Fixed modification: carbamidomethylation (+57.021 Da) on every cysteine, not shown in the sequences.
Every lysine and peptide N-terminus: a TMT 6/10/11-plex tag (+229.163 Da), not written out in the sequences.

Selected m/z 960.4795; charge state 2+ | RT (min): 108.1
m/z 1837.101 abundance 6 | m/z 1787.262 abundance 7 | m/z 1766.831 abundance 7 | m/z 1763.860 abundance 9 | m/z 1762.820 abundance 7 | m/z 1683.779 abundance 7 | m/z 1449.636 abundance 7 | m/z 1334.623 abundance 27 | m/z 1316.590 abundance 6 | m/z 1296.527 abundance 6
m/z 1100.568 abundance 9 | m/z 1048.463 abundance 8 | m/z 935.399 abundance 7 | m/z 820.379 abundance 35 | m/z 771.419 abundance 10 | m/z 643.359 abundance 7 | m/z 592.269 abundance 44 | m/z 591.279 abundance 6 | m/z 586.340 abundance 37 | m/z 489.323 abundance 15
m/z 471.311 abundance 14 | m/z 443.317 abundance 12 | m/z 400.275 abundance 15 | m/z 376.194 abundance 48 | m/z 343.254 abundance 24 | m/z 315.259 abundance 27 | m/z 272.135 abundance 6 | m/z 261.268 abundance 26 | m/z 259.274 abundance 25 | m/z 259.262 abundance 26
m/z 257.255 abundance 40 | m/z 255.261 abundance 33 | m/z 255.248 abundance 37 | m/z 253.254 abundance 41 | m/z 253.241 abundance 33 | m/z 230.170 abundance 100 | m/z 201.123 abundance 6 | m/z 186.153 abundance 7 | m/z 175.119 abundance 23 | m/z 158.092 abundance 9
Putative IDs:
  IGAN[Deamidated]GQTIDIDTN[Deamidated]SNR | 99%
Modified residues: deamidation on N4 and deamidation on N13; Precursor error: +0.5 ppm; Cleavages seen: 11 of 15; Residues whose order the peaks leave open: T7-I8, I10-D11, T12-N13, S14-N15
Fragment matches:
- 230.170: tag ion
- 376.194: y3+
- 592.269: y5+
- 586.340: b4+
- 820.379: y7+
- 315.259: a1+
- 1334.623: y12+
- 343.254: b1+
- 175.119: y1+
- 400.275: b2+
- 471.311: b3+
- 443.317: a3+
- 771.419: b6+
- 1100.568: b9+
- 158.092: y1-NH3+
- 1449.636: y13+
- 643.359: b5+
- 935.399: y8+
- 272.135: y2-NH3+

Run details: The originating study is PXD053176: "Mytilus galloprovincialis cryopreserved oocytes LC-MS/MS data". The specimen is from Mytilus galloprovincialis. Enzyme used for proteolysis: trypsin. MS used: LTQ Orbitrap Elite.